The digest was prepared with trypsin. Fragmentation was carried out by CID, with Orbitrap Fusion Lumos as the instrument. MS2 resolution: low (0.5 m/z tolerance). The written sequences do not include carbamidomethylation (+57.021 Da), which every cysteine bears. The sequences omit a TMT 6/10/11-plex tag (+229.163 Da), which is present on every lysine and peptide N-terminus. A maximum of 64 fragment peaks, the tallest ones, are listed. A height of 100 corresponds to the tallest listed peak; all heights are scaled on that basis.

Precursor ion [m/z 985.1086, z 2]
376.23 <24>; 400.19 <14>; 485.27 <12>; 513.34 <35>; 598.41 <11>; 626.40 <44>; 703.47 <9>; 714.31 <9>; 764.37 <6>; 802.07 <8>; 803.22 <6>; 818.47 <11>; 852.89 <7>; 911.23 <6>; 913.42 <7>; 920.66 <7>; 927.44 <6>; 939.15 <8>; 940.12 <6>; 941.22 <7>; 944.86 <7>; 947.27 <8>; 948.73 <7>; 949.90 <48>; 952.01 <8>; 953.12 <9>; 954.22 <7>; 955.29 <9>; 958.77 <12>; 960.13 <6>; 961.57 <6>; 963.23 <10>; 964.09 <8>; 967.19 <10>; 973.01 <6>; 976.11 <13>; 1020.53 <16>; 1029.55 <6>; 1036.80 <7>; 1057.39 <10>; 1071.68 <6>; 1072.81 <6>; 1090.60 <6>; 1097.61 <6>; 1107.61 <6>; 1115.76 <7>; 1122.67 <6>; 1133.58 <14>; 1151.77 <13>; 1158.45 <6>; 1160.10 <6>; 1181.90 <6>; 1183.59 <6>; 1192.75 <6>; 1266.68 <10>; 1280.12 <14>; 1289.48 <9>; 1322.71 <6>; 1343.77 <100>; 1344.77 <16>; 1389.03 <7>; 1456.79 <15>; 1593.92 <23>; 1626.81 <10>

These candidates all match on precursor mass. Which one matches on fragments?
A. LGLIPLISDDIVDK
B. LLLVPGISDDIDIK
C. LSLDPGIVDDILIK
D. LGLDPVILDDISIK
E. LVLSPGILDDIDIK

Option A. The b and y ion matches total 16 for A, 4 for B, 4 for C, 6 for D and 5 for E.

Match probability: 0.99
Labelled peaks: 376.23 y1, 400.19 b2, 485.27 a3, 513.34 b3, 598.41 a4, 626.40 b4, 703.47 y4, 818.47 y5, 976.11 p-H2O++, 1020.53 y7, 1036.80 b8, 1133.58 y8, 1151.77 b9, 1266.68 b10, 1343.77 y10, 1344.77 y10 M+1, 1456.79 y11, 1593.92 b13, 1626.81 y13